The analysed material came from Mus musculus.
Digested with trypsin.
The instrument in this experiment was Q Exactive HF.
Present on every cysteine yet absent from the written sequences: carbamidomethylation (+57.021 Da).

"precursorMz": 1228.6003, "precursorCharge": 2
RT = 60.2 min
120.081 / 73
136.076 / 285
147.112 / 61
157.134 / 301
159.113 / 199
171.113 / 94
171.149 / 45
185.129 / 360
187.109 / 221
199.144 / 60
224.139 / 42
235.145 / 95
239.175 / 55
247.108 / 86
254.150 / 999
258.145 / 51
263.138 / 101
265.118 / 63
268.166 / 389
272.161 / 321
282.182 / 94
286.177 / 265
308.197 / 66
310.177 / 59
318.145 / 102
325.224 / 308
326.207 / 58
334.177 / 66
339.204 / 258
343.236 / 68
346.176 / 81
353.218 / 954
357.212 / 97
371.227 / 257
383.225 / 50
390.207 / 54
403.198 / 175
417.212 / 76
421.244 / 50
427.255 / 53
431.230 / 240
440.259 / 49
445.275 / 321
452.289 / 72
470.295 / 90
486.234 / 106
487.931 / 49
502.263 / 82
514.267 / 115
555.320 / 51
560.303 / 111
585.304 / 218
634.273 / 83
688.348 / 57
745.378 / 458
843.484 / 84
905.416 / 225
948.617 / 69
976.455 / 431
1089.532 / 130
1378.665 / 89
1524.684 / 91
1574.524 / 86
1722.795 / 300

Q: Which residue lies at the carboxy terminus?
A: K = lysine.

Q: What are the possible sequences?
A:
1) ALSVVYTPTFCQLACGQDGQLK (99%)

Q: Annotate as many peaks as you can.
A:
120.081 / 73 [Imm-F]
136.076 / 285 [Imm-Y]
147.112 / 61 [y1]
157.134 / 301 [a2]
159.113 / 199 [int. SV-CO]
171.113 / 94 [unassigned]
171.149 / 45 [int. VV-CO]
185.129 / 360 [b2]
187.109 / 221 [int. SV]
199.144 / 60 [int. VV]
224.139 / 42 [unassigned]
235.145 / 95 [int. VY-CO]
239.175 / 55 [unassigned]
247.108 / 86 [int. YT-H2O]
254.150 / 999 [b3-H2O]
258.145 / 51 [unassigned]
263.138 / 101 [int. VY]
265.118 / 63 [int. YT]
268.166 / 389 [int. SVV-H2O]
272.161 / 321 [b3]
282.182 / 94 [unassigned]
286.177 / 265 [int. SVV]
308.197 / 66 [unassigned]
310.177 / 59 [unassigned]
318.145 / 102 [unassigned]
325.224 / 308 [unassigned]
326.207 / 58 [unassigned]
334.177 / 66 [unassigned]
339.204 / 258 [unassigned]
343.236 / 68 [a4]
346.176 / 81 [int. PTF]
353.218 / 954 [b4-H2O]
357.212 / 97 [unassigned]
371.227 / 257 [b4]
383.225 / 50 [unassigned]
390.207 / 54 [unassigned]
403.198 / 175 [unassigned]
417.212 / 76 [unassigned]
421.244 / 50 [unassigned]
427.255 / 53 [unassigned]
431.230 / 240 [unassigned]
440.259 / 49 [unassigned]
445.275 / 321 [y4]
452.289 / 72 [b5-H2O]
470.295 / 90 [b5]
486.234 / 106 [unassigned]
487.931 / 49 [unassigned]
502.263 / 82 [unassigned]
514.267 / 115 [unassigned]
555.320 / 51 [unassigned]
560.303 / 111 [y5]
585.304 / 218 [unassigned]
634.273 / 83 [unassigned]
688.348 / 57 [unassigned]
745.378 / 458 [y7]
843.484 / 84 [unassigned]
905.416 / 225 [y8]
948.617 / 69 [unassigned]
976.455 / 431 [y9]
1089.532 / 130 [y10]
1378.665 / 89 [unassigned]
1524.684 / 91 [y13]
1574.524 / 86 [unassigned]
1722.795 / 300 [y15]

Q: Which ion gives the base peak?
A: The m/z 254.150 peak is b3-H2O, meaning the first 3 residues (ALS), charge 1+ after loss of water.